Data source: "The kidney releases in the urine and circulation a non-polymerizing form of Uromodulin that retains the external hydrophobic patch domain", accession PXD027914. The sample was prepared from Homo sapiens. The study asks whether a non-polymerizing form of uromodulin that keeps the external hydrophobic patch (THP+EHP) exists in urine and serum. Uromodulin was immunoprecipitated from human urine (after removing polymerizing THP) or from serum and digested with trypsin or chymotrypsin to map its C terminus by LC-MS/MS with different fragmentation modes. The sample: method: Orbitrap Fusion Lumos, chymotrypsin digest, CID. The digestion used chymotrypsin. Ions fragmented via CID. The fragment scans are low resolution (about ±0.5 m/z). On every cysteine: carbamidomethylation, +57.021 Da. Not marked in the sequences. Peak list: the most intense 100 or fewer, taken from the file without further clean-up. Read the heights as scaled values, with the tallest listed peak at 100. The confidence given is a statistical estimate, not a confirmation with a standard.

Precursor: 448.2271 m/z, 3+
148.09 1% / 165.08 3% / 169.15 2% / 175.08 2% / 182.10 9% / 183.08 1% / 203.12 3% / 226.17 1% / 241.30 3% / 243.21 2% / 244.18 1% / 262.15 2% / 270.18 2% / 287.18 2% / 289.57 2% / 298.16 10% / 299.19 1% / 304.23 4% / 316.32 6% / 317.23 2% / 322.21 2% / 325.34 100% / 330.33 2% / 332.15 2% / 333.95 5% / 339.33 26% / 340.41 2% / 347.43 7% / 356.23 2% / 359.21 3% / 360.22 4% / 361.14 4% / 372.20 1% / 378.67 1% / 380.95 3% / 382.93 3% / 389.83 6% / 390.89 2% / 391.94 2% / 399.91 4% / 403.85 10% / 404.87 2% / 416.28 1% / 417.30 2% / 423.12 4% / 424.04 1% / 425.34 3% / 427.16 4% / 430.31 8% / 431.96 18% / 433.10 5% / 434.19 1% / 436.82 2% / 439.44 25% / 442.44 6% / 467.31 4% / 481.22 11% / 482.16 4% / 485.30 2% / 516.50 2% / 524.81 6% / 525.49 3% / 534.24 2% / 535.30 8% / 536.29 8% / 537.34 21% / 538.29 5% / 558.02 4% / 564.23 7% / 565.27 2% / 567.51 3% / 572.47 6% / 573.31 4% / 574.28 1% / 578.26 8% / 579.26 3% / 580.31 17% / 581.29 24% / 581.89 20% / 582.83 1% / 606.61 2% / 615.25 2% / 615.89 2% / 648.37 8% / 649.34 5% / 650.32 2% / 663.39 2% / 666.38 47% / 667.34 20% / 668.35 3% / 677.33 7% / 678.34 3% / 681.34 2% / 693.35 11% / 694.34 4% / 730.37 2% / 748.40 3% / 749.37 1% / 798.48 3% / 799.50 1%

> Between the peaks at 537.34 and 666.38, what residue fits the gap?
The two peaks differ by 129.04; this matches glutamate (E), residue mass 129.04.

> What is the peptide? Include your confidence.
LDHDPVENKIY
How sure: near certain, 99%
Other candidates: none

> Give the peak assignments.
[(182.10, "y1"), (339.33, "b6++"), (403.85, "b7++"), (431.96, "y7++"), (481.22, "b4"), (482.16, "b4 M+1"), (524.81, "b9++"), (537.34, "y4"), (538.29, "y4 M+1"), (578.26, "b5"), (579.26, "b5 M+1"), (581.29, "b10++"), (666.38, "y5"), (667.34, "y5 M+1"), (677.33, "b6"), (678.34, "b6 M+1")]

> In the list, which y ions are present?
y1, y4, y5 and y7.

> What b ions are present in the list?
b4, b5, b6, b7, b9 and b10.